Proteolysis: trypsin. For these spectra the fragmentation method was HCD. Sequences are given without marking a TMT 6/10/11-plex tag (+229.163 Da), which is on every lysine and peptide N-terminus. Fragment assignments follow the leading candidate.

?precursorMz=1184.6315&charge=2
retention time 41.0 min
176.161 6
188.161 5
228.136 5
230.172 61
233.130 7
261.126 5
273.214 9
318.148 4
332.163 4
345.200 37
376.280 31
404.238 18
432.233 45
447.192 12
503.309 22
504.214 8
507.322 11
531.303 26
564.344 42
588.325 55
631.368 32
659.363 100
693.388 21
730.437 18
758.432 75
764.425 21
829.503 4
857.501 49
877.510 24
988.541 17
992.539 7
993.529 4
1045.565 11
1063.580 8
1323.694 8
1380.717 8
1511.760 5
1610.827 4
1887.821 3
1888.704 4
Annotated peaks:
- 228.136: internal-VGA
- 230.172: whole tag
- 233.130: internal-PY-CO
- 261.126: internal-PY
- 318.148: internal-GPY
- 332.163: internal-PYA
- 345.200: b1
- 376.280: y1
- 404.238: a2
- 432.233: b2
- 447.192: internal-PYAD
- 503.309: a3
- 507.322: y2
- 531.303: b3
- 564.344: y3
- 588.325: b4
- 631.368: a5
- 659.363: b5
- 693.388: y4
- 730.437: a6
- 758.432: b6
- 764.425: y5
- 829.503: a7
- 857.501: b7
- 877.510: y6
- 988.541: b8
- 992.539: y7
- 1045.565: b9
- 1063.580: y8
- 1323.694: y10
- 1380.717: y11
- 1511.760: y12
- 1610.827: y13
Leading candidate: DSVGAVVMGPYADLAEGMK [almost certain, 99%]
Formula: C98[13C]8H172N22[15N]2O32S2; Monoisotopic mass: 2367.2220 Da; Backbone bonds with an ion: 17 of 18; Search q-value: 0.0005; Neutral mass: 2367.248 Da; Residues whose order the peaks leave open: P10-Y11